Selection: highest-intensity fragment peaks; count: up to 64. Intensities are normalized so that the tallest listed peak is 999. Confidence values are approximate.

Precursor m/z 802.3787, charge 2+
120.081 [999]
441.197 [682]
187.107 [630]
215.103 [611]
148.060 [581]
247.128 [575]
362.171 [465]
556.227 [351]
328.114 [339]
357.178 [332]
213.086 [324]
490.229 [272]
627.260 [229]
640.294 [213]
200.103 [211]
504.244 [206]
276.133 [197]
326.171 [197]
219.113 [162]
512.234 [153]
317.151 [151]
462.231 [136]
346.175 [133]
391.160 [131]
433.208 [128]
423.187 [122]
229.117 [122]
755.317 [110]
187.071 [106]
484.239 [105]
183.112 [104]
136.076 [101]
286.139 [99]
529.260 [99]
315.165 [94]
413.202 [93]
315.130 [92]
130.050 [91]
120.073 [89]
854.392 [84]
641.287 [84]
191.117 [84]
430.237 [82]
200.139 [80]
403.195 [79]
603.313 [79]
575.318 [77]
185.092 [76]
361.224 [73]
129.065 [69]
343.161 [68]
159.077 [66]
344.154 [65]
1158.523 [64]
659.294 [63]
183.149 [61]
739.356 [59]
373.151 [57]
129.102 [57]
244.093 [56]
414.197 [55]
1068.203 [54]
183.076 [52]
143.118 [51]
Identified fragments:
120.081,immonium F
441.197,internal IDPD
187.107,a2
215.103,b2
148.060,y1
247.128,y2
362.171,b3
328.114,internal DPD
357.178,y3-H2O
213.086,internal DP
490.229,b5
640.294,internal PDLDAQ
200.103,internal AQ
276.133,internal FAG
326.171,internal IDP
219.113,internal FA
512.234,internal PDLDA
462.231,a5
433.208,b4
229.117,y2-H2O
187.071,internal DA
286.139,internal GID
315.130,internal DAQ
130.050,y1-H2O
191.117,internal FA-CO
603.313,b6
575.318,a6
185.092,internal DP-CO
129.065,internal AG
159.077,internal DA-CO
1158.523,b11
414.197,internal DAQV
Likeliest peptide: DVFAGIDPDLDAQVE
Estimated probability: 99%
Alternative assignments: -
Calculated monoisotopic mass: 1602.7413 Da
Bonds covered: 8 of 14
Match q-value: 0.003
Source protein: Photosystem II CP47 reaction center protein (psbB, P56777)
Residues: 477-491
Neutral mass: 1602.743 Da
Order not fixed by the main ion series: D1-V2, D7-D11, A12-Q13

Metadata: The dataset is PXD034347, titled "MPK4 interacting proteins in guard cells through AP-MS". The sample originates from Arabidopsis thaliana. The digest was prepared with trypsin. Instrument: Q Exactive; fragmentation: HCD.